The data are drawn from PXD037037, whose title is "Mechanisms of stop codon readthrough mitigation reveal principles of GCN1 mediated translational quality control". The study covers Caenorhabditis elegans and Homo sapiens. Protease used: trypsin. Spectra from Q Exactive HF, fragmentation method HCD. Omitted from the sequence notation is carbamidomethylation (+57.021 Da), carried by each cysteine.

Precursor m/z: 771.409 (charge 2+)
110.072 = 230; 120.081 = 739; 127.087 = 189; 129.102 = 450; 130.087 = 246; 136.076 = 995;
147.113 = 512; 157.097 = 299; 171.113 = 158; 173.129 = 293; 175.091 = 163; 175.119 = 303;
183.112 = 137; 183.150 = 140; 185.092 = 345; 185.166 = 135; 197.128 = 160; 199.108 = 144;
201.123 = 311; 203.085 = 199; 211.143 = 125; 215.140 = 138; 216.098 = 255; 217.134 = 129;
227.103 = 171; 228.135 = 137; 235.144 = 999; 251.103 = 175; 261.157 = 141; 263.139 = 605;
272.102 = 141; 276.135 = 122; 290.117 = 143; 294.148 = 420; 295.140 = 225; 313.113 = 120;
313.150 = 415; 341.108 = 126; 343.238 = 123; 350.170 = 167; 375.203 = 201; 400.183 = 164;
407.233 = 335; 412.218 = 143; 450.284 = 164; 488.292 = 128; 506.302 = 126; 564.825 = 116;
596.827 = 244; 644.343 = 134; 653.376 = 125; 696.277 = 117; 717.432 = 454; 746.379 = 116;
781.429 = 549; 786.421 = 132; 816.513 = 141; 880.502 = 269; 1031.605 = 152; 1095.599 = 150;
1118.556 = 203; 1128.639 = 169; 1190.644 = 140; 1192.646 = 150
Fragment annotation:
* 147.113 = y1+
* 294.148 = y2+
* 407.233 = y3+
* 506.302 = y4+
* 653.376 = y5+
* 781.429 = y7+
* 880.502 = y8+
* 1095.599 = y10+
* 1192.646 = y11+
* 596.827 = y11++
* 263.139 = b2+
* 350.170 = b3+
* 129.102 = y1-H2O+
* 130.087 = y1-NH3+
* 343.238 = y3-CH4SO+
* 488.292 = y4-H2O+
* 717.432 = y7-CH4SO+
* 1128.639 = y11-CH4SO+
* 564.825 = y11-CH4SO++
* 1118.556 = b11-NH3+
* 235.144 = a2+
* 157.097 = int(VG)
* 185.092 = int(SP)
* 216.098 = int(SQ)
* 228.135 = int(QV)
* 251.103 = int(YS)
* 276.135 = int(GAF)
* 295.140 = int(PSQ-H2O)
* 313.150 = int(PSQ)
* 375.203 = int(VGAF)
* 400.183 = int(SPSQ)
* 412.218 = int(PSQV)
* 120.081 = immonium F
* 136.076 = immonium Y
What it could be:
- VYSPSQVGAFVLM(+15.99)K, 0.99
Modified residues: oxidation on M13
Elemental formula: C71H112N16O20S
Theoretical neutral mass: 1540.7960 Da
Intensity explained: 69%
Bond coverage: 10 of 13
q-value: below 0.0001
Protein's organism: Caenorhabditis elegans
Precursor neutral mass: 1540.803 Da